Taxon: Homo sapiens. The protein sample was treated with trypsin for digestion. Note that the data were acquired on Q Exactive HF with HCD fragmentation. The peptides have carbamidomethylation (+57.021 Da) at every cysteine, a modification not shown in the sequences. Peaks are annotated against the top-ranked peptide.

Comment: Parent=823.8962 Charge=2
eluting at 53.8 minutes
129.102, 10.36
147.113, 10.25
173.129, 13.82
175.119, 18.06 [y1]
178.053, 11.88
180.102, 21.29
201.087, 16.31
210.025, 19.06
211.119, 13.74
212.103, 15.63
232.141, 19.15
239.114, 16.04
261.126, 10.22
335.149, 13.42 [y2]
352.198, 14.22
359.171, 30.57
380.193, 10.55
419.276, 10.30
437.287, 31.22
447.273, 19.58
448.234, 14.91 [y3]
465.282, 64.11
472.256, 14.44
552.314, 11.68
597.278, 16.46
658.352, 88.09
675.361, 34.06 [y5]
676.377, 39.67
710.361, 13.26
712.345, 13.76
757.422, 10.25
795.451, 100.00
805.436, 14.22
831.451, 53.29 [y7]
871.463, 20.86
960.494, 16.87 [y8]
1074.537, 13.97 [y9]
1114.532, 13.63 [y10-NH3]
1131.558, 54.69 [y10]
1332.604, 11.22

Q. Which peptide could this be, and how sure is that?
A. SNNSLGNEGVNLLCR (prob. 99%)

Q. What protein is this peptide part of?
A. NACHT, LRR and PYD domains-containing protein 5 (NLRP5, P59047), residues 959 to 973.

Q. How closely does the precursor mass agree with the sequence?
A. Calculated m/z 823.8994 implies an error of -3.9 ppm.